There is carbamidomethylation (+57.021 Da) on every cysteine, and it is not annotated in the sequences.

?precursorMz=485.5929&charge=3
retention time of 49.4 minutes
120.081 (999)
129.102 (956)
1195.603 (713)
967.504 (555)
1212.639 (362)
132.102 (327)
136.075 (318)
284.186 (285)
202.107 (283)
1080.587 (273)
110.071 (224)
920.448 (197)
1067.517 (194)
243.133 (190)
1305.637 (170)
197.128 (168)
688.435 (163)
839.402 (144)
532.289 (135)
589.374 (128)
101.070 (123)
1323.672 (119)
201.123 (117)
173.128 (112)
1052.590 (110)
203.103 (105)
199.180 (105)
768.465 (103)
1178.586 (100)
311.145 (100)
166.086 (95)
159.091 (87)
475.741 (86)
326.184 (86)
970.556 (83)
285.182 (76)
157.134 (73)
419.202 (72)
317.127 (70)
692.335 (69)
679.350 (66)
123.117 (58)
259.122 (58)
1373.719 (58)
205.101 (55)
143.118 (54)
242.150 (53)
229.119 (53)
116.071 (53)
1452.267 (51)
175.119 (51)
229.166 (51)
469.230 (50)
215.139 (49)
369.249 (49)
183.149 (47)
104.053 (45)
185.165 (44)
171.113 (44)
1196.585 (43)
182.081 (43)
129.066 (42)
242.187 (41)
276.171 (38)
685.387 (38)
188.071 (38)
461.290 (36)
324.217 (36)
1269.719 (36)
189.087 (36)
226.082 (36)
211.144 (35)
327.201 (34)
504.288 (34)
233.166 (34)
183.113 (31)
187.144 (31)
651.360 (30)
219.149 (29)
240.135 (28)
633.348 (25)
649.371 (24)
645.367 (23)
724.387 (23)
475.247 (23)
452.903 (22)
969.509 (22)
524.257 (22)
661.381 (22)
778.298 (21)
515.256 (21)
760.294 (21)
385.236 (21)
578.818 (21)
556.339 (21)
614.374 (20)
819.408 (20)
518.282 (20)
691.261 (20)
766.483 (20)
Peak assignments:
120.081 → immonium F
1195.603 → b10
967.504 → b8
132.102 → y1
136.075 → immonium Y
1080.587 → b9
243.133 → y2-NH3
532.289 → b9-NH3++
101.070 → immonium Q
1323.672 → b11
1052.590 → a9
1178.586 → b10-NH3
475.741 → b8-NH3++
679.350 → b5-NH3
242.150 → y2-H2O
276.171 → b2
475.247 → b8-H2O++
Interpretation: KFTYRGVDLDQL (confidence 90%)
Modifications: none | Formula: C66H103N17O20 | Monoisotopic mass: 1453.7565 Da | Precursor error: +0.2 ppm | Backbone bonds with an ion: 5 of 11 | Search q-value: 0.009 | Organism: Mus musculus | Observed mass: 1453.757 Da | Residues whose order the peaks leave open: K1-F2, T3-D8

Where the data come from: The sample was obtained from Mus musculus. The study asks whether raised plasma GLP-1 and PYY after bariatric surgery come from changes in gut hormone production. Peptides were profiled in stomach, intestinal regions and pancreas of mice after vertical sleeve gastrectomy or sham surgery. Protease treatment was omitted before the peptides were measured. Data were collected on Q Exactive.